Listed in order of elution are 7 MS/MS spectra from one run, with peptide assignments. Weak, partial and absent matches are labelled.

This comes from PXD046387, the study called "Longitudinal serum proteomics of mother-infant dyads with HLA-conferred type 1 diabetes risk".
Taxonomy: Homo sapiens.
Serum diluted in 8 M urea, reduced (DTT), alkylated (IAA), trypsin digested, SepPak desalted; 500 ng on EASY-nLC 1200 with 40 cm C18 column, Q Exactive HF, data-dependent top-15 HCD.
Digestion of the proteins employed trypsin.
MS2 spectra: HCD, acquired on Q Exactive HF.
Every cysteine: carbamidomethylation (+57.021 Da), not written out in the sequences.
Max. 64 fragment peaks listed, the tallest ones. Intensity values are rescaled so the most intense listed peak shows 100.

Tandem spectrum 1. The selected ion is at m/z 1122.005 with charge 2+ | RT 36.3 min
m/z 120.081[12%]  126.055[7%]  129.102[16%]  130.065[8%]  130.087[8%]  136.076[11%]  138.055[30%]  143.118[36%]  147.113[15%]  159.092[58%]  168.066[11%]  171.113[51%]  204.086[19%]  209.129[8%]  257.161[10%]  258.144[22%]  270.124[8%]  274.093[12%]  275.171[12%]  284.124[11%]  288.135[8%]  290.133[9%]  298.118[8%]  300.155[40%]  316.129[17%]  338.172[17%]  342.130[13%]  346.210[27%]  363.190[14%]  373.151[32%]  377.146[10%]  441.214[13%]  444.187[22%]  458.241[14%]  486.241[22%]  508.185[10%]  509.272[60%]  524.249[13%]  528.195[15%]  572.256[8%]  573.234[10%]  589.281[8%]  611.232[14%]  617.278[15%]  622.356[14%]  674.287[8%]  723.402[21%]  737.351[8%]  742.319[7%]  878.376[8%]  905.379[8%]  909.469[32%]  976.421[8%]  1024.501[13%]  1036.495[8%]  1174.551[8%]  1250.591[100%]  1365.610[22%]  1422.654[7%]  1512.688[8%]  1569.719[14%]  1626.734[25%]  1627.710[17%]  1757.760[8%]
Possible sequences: {"GLEWMGGFDPEDGETIYAQK": "99%"}
Formula: C100H143N23O34S
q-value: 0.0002
Neutral mass: 2241.995 Da
Order not shown by the fragments: G1-L2, P10-E11, G13-E14
Interpreted peaks:
m/z 120.081[12%][immonium F]  126.055[7%][none]  129.102[16%][y1-H2O]  130.065[8%][none]  130.087[8%][y1-NH3]  136.076[11%][immonium Y]  138.055[30%][none]  143.118[36%][a2]  147.113[15%][y1]  159.092[58%][immonium W]  168.066[11%][none]  171.113[51%][b2]  204.086[19%][none]  209.129[8%][none]  257.161[10%][y2-H2O]  258.144[22%][y2-NH3]  270.124[8%][none]  274.093[12%][none]  275.171[12%][y2]  284.124[11%][none]  288.135[8%][internal EW-CO]  290.133[9%][none]  298.118[8%][internal EW-H2O]  300.155[40%][b3]  316.129[17%][internal EW]  338.172[17%][none]  342.130[13%][internal DPE]  346.210[27%][y3]  363.190[14%][none]  373.151[32%][none]  377.146[10%][internal GGFD]  441.214[13%][none]  444.187[22%][none]  458.241[14%][a4]  486.241[22%][b4]  508.185[10%][none]  509.272[60%][y4]  524.249[13%][none]  528.195[15%][internal PEDGE]  572.256[8%][none]  573.234[10%][none]  589.281[8%][a5]  611.232[14%][none]  617.278[15%][b5]  622.356[14%][y5]  674.287[8%][b6]  723.402[21%][y6]  737.351[8%][none]  742.319[7%][none]  878.376[8%][b8]  905.379[8%][none]  909.469[32%][y8]  976.421[8%][none]  1024.501[13%][y9]  1036.495[8%][none]  1174.551[8%][none]  1250.591[100%][y11]  1365.610[22%][y12]  1422.654[7%][none]  1512.688[8%][y13]  1569.719[14%][y14]  1626.734[25%][y15]  1627.710[17%][none]  1757.760[8%][y16]

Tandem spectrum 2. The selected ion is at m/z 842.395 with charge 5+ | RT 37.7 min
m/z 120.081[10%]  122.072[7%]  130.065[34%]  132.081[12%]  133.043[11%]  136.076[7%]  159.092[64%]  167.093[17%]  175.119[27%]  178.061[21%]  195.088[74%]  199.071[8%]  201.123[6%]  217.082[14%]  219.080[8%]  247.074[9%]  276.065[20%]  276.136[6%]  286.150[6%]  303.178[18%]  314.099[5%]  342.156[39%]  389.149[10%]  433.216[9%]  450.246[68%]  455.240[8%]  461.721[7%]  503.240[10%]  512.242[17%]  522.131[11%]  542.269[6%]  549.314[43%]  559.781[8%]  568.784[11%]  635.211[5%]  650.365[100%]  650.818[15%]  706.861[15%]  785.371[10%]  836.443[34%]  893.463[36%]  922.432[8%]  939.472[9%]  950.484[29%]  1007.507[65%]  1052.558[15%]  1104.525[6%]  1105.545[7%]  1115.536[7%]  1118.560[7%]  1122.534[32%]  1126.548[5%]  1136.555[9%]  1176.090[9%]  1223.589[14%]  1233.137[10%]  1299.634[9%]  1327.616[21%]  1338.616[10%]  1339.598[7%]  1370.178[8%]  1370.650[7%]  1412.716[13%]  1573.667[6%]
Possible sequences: {"GHFLSGWHTIYLPDCRPLTVLCDMDTDGGGWTVFQR": "99%"}
Formula: C188H275N51O54S3
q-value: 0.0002
Neutral mass: 4206.939 Da
Order not shown by the fragments: G1-H2, G6-W7, P13-T19, L21-D23
Interpreted peaks:
m/z 120.081[10%][immonium F]  122.072[7%][none]  130.065[34%][none]  132.081[12%][none]  133.043[11%][immonium C(cam)]  136.076[7%][immonium Y]  159.092[64%][immonium W]  167.093[17%][a2]  175.119[27%][y1]  178.061[21%][none]  195.088[74%][b2]  199.071[8%][internal DT-H2O]  201.123[6%][internal LS]  217.082[14%][internal DT]  219.080[8%][internal DM-CO]  247.074[9%][internal DM]  276.065[20%][internal DC]  276.136[6%][internal FQ]  286.150[6%][y2-NH3]  303.178[18%][y2]  314.099[5%][none]  342.156[39%][b3]  389.149[10%][internal LCD]  433.216[9%][y3-NH3]  450.246[68%][y3]  455.240[8%][b4]  461.721[7%][b8 2+]  503.240[10%][b9-H2O 2+]  512.242[17%][b9 2+]  522.131[11%][internal CDMD]  542.269[6%][b5]  549.314[43%][y4]  559.781[8%][b10-H2O 2+]  568.784[11%][b10 2+]  635.211[5%][none]  650.365[100%][y5]  650.818[15%][none]  706.861[15%][b12 2+]  785.371[10%][b7]  836.443[34%][y6]  893.463[36%][y7]  922.432[8%][b8]  939.472[9%][none]  950.484[29%][y8]  1007.507[65%][y9]  1052.558[15%][none]  1104.525[6%][y10-H2O]  1105.545[7%][none]  1115.536[7%][none]  1118.560[7%][b10-H2O]  1122.534[32%][y10]  1126.548[5%][b19 2+]  1136.555[9%][b10]  1176.090[9%][b20 2+]  1223.589[14%][y11]  1233.137[10%][none]  1299.634[9%][b11]  1327.616[21%][none]  1338.616[10%][y12]  1339.598[7%][none]  1370.178[8%][b23 2+]  1370.650[7%][none]  1412.716[13%][b12]  1573.667[6%][none]

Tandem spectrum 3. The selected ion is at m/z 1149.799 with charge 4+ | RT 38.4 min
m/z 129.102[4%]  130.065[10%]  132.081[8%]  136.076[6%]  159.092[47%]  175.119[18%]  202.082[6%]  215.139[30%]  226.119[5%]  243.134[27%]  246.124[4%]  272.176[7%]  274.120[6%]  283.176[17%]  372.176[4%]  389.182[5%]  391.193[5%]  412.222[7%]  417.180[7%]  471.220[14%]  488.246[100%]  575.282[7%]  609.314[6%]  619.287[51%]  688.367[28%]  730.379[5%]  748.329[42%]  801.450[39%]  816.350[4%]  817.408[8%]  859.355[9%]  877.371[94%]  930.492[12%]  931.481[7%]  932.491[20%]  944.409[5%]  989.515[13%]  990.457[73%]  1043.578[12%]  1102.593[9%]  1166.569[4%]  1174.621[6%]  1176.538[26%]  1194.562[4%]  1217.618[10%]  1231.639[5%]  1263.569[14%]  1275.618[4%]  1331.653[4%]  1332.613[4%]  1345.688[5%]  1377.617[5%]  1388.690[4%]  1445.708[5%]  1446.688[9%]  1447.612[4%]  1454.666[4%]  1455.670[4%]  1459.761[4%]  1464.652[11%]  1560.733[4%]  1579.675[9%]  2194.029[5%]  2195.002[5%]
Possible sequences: {"LEPGKEYLIMGLDGATYDLEGHPQYLLDSNSWIEEMPSER": "98%"}
Formula: C204H307N49O68S2
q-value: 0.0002
Neutral mass: 4595.167 Da
Order not shown by the fragments: L1-E2, P3-Y7, L12-D13, G14-T16, Y17-E20, G21-H22, P23-L27, S38-E39
Interpreted peaks:
m/z 129.102[4%][none]  130.065[10%][none]  132.081[8%][none]  136.076[6%][immonium Y]  159.092[47%][immonium W]  175.119[18%][y1]  202.082[6%][internal SN]  215.139[30%][a2]  226.119[5%][internal PQ]  243.134[27%][b2]  246.124[4%][internal SW-CO]  272.176[7%][none]  274.120[6%][internal SW]  283.176[17%][internal PGK]  372.176[4%][internal IEE]  389.182[5%][internal PQY]  391.193[5%][y3]  412.222[7%][internal EPGK]  417.180[7%][internal MGLD]  471.220[14%][y4-NH3]  488.246[100%][y4]  575.282[7%][internal PGKEY]  609.314[6%][none]  619.287[51%][y5]  688.367[28%][internal PGKEYL]  730.379[5%][b13 2+]  748.329[42%][y6]  801.450[39%][none]  816.350[4%][none]  817.408[8%][b7]  859.355[9%][y7-H2O]  877.371[94%][y7]  930.492[12%][b8]  931.481[7%][none]  932.491[20%][none]  944.409[5%][none]  989.515[13%][none]  990.457[73%][y8]  1043.578[12%][b9]  1102.593[9%][none]  1166.569[4%][none]  1174.621[6%][b10]  1176.538[26%][y9]  1194.562[4%][y20 2+]  1217.618[10%][none]  1231.639[5%][b11]  1263.569[14%][y10]  1275.618[4%][none]  1331.653[4%][none]  1332.613[4%][none]  1345.688[5%][none]  1377.617[5%][y11]  1388.690[4%][none]  1445.708[5%][none]  1446.688[9%][none]  1447.612[4%][y12-NH3]  1454.666[4%][y24 2+]  1455.670[4%][none]  1459.761[4%][b13]  1464.652[11%][y12]  1560.733[4%][none]  1579.675[9%][y13]  2194.029[5%][y18]  2195.002[5%][none]

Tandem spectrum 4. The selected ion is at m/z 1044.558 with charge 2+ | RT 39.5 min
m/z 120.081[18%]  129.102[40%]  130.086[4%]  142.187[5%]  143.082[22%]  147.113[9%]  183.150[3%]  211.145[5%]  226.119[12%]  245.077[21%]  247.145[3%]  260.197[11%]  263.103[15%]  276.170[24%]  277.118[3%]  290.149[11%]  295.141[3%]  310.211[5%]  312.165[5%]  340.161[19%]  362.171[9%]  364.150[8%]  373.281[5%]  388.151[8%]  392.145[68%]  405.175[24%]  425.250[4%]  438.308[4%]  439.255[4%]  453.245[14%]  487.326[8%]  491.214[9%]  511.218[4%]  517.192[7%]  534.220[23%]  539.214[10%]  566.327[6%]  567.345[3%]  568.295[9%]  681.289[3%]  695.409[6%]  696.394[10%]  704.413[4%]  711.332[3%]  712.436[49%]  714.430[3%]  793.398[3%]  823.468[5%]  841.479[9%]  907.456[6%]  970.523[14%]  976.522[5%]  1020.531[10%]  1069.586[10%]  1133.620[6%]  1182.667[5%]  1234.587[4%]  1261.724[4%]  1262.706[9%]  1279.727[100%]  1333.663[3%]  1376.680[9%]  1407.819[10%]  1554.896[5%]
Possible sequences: unknown
Neutral mass: 2087.101 Da

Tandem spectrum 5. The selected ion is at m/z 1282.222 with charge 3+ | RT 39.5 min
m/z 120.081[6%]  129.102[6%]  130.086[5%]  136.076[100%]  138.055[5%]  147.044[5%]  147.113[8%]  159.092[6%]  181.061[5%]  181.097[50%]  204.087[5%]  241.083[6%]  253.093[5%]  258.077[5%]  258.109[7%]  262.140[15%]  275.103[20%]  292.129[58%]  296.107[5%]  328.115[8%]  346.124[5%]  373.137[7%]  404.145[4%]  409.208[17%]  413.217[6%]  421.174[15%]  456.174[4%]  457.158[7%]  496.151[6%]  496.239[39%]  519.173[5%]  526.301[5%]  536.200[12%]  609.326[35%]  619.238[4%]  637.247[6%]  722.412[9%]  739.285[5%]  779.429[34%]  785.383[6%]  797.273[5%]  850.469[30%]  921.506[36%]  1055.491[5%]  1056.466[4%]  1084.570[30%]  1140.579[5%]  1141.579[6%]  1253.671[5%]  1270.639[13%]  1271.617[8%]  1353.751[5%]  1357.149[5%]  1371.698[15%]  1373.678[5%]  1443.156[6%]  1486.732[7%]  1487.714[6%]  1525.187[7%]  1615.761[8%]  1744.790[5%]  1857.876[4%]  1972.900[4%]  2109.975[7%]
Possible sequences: {"YQEDTCYGDAGSAFAVHDLEEDTWYAAGILSFDK": "99%"}
Formula: C171H238N40O60S
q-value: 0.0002
Neutral mass: 3843.644 Da
Order not shown by the fragments: Y1-Q2, G8-D9, A10-V16
Interpreted peaks:
m/z 120.081[6%][immonium F]  129.102[6%][y1-H2O]  130.086[5%][y1-NH3]  136.076[100%][immonium Y]  138.055[5%][none]  147.044[5%][none]  147.113[8%][y1]  159.092[6%][immonium W]  181.061[5%][none]  181.097[50%][none]  204.087[5%][none]  241.083[6%][none]  253.093[5%][internal HD]  258.077[5%][none]  258.109[7%][internal QE]  262.140[15%][y2]  275.103[20%][b2-NH3]  292.129[58%][b2]  296.107[5%][none]  328.115[8%][internal EDT-H2O]  346.124[5%][internal EDT]  373.137[7%][internal QED]  404.145[4%][b3-NH3]  409.208[17%][y3]  413.217[6%][none]  421.174[15%][b3]  456.174[4%][none]  457.158[7%][none]  496.151[6%][internal CYGD]  496.239[39%][y4]  519.173[5%][b4-NH3]  526.301[5%][none]  536.200[12%][b4]  609.326[35%][y5]  619.238[4%][b5-H2O]  637.247[6%][b5]  722.412[9%][y6]  739.285[5%][none]  779.429[34%][y7]  785.383[6%][none]  797.273[5%][b6]  850.469[30%][y8]  921.506[36%][y9]  1055.491[5%][y18 2+]  1056.466[4%][none]  1084.570[30%][y10]  1140.579[5%][none]  1141.579[6%][none]  1253.671[5%][none]  1270.639[13%][y11]  1271.617[8%][none]  1353.751[5%][none]  1357.149[5%][y25 2+]  1371.698[15%][y12]  1373.678[5%][none]  1443.156[6%][y27 2+]  1486.732[7%][y13]  1487.714[6%][none]  1525.187[7%][none]  1615.761[8%][y14]  1744.790[5%][y15]  1857.876[4%][y16]  1972.900[4%][y17]  2109.975[7%][y18]

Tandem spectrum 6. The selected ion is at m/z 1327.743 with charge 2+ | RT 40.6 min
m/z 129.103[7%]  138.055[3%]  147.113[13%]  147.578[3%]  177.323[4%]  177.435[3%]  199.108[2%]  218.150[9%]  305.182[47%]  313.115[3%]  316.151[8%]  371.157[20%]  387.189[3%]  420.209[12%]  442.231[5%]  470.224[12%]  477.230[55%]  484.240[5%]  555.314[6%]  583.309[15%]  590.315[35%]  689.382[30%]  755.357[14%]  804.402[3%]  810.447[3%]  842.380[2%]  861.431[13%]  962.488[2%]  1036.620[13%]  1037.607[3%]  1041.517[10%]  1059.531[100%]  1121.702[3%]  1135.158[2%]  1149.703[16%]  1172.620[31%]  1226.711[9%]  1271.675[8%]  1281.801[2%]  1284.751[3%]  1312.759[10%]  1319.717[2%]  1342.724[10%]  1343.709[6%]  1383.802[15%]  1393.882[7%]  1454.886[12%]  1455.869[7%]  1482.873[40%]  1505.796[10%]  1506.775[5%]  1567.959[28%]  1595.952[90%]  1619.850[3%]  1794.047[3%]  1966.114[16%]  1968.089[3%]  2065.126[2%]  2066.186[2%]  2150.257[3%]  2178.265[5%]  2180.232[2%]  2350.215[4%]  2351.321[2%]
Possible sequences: {"SDIAPVARLLIYAVLPTGDVIGDSAK": "99%"}
Formula: C120H200N30O37
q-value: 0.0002
Neutral mass: 2653.471 Da
Order not shown by the fragments: S1-D2, A7-R8
Interpreted peaks:
m/z 129.103[7%][y1-H2O]  138.055[3%][none]  147.113[13%][y1]  147.578[3%][none]  177.323[4%][none]  177.435[3%][none]  199.108[2%][internal PT]  218.150[9%][y2]  305.182[47%][y3]  313.115[3%][none]  316.151[8%][b3]  371.157[20%][internal PTGD]  387.189[3%][b4]  420.209[12%][y4]  442.231[5%][none]  470.224[12%][internal PTGDV]  477.230[55%][y5]  484.240[5%][b5]  555.314[6%][a6]  583.309[15%][b6]  590.315[35%][y6]  689.382[30%][y7]  755.357[14%][none]  804.402[3%][y8]  810.447[3%][b8]  842.380[2%][none]  861.431[13%][y9]  962.488[2%][y10]  1036.620[13%][b10]  1037.607[3%][none]  1041.517[10%][y11-H2O]  1059.531[100%][y11]  1121.702[3%][a11]  1135.158[2%][none]  1149.703[16%][b11]  1172.620[31%][y12]  1226.711[9%][y24 2+]  1271.675[8%][y13]  1281.801[2%][none]  1284.751[3%][none]  1312.759[10%][b12]  1319.717[2%][none]  1342.724[10%][y14]  1343.709[6%][none]  1383.802[15%][b13]  1393.882[7%][none]  1454.886[12%][none]  1455.869[7%][none]  1482.873[40%][b14]  1505.796[10%][y15]  1506.775[5%][none]  1567.959[28%][a15]  1595.952[90%][b15]  1619.850[3%][none]  1794.047[3%][b17]  1966.114[16%][b19]  1968.089[3%][none]  2065.126[2%][none]  2066.186[2%][none]  2150.257[3%][a21]  2178.265[5%][b21]  2180.232[2%][none]  2350.215[4%][none]  2351.321[2%][none]

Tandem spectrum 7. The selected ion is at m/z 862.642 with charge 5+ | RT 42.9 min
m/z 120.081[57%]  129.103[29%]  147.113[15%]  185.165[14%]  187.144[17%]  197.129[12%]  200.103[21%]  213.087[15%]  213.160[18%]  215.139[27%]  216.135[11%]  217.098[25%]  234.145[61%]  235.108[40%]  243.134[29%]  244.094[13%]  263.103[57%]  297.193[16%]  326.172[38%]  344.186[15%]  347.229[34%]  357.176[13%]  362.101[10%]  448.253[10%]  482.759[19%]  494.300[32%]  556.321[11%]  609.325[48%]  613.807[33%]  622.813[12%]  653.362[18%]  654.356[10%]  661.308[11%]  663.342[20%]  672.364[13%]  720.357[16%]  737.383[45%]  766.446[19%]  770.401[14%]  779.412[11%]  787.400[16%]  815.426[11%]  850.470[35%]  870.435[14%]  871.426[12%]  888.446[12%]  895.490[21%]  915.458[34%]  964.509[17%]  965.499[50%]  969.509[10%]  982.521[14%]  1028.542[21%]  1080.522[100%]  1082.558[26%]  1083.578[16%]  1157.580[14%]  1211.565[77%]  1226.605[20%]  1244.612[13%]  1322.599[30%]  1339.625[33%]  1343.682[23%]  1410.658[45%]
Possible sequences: {"FDPAKLDQIESVITATSANTQLVLETLAQMDDLQDFLSK": "99%"}
Formula: C189H306N46O66S
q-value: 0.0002
Neutral mass: 4308.174 Da
Order not shown by the fragments: F1-D2, P3-D7, I13-T14, A15-L27
Interpreted peaks:
m/z 120.081[57%][immonium F]  129.103[29%][y1-H2O]  147.113[15%][y1]  185.165[14%][internal VI-CO]  187.144[17%][internal IT-CO]  197.129[12%][internal IT-H2O]  200.103[21%][internal AQ]  213.087[15%][internal DP]  213.160[18%][internal VI]  215.139[27%][internal IT]  216.135[11%][y2-H2O]  217.098[25%][none]  234.145[61%][y2]  235.108[40%][a2]  243.134[29%][internal IE]  244.094[13%][internal DQ]  263.103[57%][b2]  297.193[16%][internal PAK]  326.172[38%][none]  344.186[15%][none]  347.229[34%][y3]  357.176[13%][internal LDQ]  362.101[10%][internal MDD]  448.253[10%][none]  482.759[19%][none]  494.300[32%][y4]  556.321[11%][none]  609.325[48%][y5]  613.807[33%][b11-H2O 2+]  622.813[12%][b11 2+]  653.362[18%][internal PAKLDQ]  654.356[10%][b6-H2O]  661.308[11%][y11-H2O 2+]  663.342[20%][b12-H2O 2+]  672.364[13%][none]  720.357[16%][y6-NH3]  737.383[45%][y6]  766.446[19%][none]  770.401[14%][b14-H2O 2+]  779.412[11%][b14 2+]  787.400[16%][b7]  815.426[11%][none]  850.470[35%][y7]  870.435[14%][none]  871.426[12%][none]  888.446[12%][none]  895.490[21%][none]  915.458[34%][b8]  964.509[17%][none]  965.499[50%][y8]  969.509[10%][none]  982.521[14%][none]  1028.542[21%][b9]  1080.522[100%][y9]  1082.558[26%][none]  1083.578[16%][none]  1157.580[14%][b10]  1211.565[77%][y10]  1226.605[20%][b11-H2O]  1244.612[13%][b11]  1322.599[30%][y11-NH3]  1339.625[33%][y11]  1343.682[23%][b12]  1410.658[45%][y12]